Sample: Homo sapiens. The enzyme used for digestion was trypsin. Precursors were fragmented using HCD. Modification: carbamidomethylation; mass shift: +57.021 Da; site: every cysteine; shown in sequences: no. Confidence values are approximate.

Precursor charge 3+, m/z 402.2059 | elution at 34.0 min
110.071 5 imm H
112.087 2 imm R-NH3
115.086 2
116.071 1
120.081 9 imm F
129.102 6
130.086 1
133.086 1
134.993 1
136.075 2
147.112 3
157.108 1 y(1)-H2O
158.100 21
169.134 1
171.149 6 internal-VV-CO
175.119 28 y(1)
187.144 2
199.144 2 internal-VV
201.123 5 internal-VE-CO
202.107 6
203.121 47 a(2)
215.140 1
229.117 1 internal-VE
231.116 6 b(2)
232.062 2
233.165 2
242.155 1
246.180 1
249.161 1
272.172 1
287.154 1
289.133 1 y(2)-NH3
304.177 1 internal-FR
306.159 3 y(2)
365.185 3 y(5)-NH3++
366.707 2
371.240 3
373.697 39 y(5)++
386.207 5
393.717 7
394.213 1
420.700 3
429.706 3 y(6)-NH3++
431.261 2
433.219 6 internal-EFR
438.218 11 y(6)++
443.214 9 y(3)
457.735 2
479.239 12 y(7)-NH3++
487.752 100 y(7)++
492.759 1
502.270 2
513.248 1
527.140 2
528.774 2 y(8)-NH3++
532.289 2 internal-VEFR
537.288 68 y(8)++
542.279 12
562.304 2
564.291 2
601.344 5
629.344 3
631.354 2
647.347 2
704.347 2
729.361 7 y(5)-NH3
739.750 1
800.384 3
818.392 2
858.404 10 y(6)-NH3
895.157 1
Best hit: MVVEFRHMR (confidence 0.99)
Molecular formula: C52H85N17O12S2 | Monoisotopic mass: 1203.6005 Da | Precursor mass error: -3.8 ppm | Cleavages seen: 7 of 8 | From protein: V-type proton ATPase subunit d 1 (ATP6V0D1, P61421) | Organism: Homo sapiens | Precursor neutral mass: 1203.596 Da